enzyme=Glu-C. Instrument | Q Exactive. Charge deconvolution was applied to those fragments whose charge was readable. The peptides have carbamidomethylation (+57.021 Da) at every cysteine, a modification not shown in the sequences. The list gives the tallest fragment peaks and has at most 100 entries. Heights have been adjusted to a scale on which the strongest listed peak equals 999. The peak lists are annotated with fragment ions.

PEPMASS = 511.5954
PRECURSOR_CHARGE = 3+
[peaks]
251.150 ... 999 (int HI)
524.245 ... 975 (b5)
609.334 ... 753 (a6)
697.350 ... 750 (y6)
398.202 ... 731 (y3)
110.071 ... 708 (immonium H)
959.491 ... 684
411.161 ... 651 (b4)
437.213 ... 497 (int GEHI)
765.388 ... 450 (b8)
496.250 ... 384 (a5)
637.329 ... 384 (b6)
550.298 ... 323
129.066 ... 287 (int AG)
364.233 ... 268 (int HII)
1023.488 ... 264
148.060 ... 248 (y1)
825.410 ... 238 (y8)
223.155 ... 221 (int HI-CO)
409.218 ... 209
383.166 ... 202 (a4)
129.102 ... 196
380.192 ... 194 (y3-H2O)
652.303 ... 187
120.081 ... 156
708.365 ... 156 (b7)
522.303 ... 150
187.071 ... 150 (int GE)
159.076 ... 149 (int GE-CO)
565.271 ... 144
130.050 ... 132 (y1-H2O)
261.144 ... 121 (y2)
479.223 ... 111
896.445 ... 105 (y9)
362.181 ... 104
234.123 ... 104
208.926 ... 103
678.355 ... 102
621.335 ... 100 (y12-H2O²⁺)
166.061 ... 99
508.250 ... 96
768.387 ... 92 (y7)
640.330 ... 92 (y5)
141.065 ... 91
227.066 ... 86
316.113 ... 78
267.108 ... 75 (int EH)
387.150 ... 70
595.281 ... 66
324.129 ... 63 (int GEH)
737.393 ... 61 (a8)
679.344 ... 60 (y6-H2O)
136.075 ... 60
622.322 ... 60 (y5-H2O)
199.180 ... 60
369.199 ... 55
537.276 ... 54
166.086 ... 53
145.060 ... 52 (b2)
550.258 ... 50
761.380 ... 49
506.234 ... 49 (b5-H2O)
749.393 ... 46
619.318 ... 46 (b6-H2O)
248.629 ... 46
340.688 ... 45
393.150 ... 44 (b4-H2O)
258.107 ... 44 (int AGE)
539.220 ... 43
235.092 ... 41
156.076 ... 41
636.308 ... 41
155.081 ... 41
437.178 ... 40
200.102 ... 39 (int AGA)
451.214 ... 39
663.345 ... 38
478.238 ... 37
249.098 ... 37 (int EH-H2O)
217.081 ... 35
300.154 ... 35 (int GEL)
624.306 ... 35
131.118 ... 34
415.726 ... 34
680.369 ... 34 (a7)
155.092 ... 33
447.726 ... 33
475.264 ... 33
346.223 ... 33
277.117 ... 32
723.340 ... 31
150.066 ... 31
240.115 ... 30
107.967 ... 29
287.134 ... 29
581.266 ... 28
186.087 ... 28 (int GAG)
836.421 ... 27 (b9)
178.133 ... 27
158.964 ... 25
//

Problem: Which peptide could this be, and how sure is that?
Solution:
1. SGEHIIAGAGELHLE (prob. 99%)

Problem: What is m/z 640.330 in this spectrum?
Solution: That peak, m/z 640.330, is y5: the last 5 residues (ELHLE), charge 1+.

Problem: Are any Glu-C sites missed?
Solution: Missed cleavage count: 2; located after E3 and E11.

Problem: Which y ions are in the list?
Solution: y1, y2, y3, y5, y6, y7, y8 and y9.

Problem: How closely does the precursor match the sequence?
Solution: The calculated value is m/z 511.5950, and the resulting error is +0.8 ppm.